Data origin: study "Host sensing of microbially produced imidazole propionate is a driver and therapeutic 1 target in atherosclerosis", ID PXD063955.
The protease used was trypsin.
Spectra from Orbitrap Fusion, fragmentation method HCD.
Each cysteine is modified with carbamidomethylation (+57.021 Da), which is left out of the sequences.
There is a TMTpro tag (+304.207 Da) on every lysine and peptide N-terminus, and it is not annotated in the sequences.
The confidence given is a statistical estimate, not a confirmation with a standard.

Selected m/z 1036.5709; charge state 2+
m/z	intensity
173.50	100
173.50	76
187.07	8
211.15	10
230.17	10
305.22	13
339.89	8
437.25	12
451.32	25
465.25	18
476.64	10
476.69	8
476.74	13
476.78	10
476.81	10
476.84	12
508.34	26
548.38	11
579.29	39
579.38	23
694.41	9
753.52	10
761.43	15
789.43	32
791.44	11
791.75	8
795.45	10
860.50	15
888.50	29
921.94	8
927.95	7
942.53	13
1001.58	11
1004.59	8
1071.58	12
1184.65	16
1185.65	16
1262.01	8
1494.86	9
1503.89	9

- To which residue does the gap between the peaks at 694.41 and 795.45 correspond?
  Subtraction gives 101.04, which matches the residue mass of threonine (T) (101.05).

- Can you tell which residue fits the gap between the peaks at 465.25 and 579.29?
  They sit 114.04 apart, and that matches asparagine (N) (residue mass 114.04).

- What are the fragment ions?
  y1 +K (451.32); y2 +G (508.34); y3 +A (579.38); y4 +D (694.41); y5 +T (795.45); y6 +F (942.53); y7 +E (1071.58); y8 +L (1184.65); b1 +C (465.25); b2 +N (579.29); b4 +PL (789.43); b5 +V (888.50); b6 +L (1001.58); a1 (437.25); a4 (761.43); a5 (860.50); intact tag (305.22); y8 iso1 (1185.65)

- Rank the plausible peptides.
  CNPLVLEFTDAGK (prob. 99%)

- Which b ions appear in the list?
  b1, b2, b4, b5 and b6.